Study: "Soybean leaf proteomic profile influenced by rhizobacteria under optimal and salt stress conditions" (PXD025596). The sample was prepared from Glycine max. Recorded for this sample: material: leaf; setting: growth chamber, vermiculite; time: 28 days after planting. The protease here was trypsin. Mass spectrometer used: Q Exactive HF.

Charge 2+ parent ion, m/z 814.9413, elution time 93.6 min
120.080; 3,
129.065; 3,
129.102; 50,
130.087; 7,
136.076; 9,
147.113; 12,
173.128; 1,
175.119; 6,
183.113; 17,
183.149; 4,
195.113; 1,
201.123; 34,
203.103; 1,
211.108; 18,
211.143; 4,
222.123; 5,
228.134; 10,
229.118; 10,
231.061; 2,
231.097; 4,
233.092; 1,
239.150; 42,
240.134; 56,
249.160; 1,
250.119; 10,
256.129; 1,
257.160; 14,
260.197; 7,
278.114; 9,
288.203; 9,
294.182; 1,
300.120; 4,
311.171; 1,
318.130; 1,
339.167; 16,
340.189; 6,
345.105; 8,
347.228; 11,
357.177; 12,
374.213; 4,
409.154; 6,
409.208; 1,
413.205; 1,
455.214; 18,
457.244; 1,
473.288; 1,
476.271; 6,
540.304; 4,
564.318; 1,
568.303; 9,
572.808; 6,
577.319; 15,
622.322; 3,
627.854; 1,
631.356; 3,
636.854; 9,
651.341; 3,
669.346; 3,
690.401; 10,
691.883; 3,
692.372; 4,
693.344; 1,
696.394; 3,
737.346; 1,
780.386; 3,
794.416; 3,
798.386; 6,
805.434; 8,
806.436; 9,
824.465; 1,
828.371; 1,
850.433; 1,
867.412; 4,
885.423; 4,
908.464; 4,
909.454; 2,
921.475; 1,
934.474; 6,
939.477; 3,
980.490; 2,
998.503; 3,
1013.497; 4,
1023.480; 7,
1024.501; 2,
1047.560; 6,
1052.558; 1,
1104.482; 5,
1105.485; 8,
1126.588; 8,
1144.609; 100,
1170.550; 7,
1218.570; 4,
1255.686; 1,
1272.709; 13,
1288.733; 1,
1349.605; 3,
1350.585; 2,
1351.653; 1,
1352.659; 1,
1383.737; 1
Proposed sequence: EVQKPLEDITESLK
How sure: 99%
Modifications: none
Formula: C71H121N17O26
Theoretical neutral mass: 1627.8669 Da
Precursor error: +0.7 ppm
Backbone bonds with an ion: 12 of 13
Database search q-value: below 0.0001
Neutral mass: 1627.868 Da
Order taken from the database: E1-V2
Matched peaks:
y10	1144.609
y1-18	129.102
a2	201.123
b2-18	211.108
PLED internal	455.214
b3-18	339.167
y5	577.319
QK internal	257.160
y11	1272.709
y1	147.113
b3	357.177
y3	347.228
VQ internal	228.134
b2	229.118
y6	690.401
y11^2	636.854
b10-18^2	568.303
y7	805.434
y10-18	1126.588
y2	260.197
y1-17	130.087
y9	1047.560
y4	476.271
y8	934.474
y10^2	572.808
PLE internal	340.189
PL internal	211.143
y12-17^2	692.372
PL-28 internal	183.149
TES-18 internal	300.120
TE internal	231.097
b8	939.477
y12-18^2	691.883
PLEDIT internal	669.346
y12-17	1383.737
y11-18^2	627.854
TES internal	318.130
b9	1052.558
b8-18	921.475
b12-17	1352.659
y11-17	1255.686
TE-28 internal	203.103
b5-18	564.318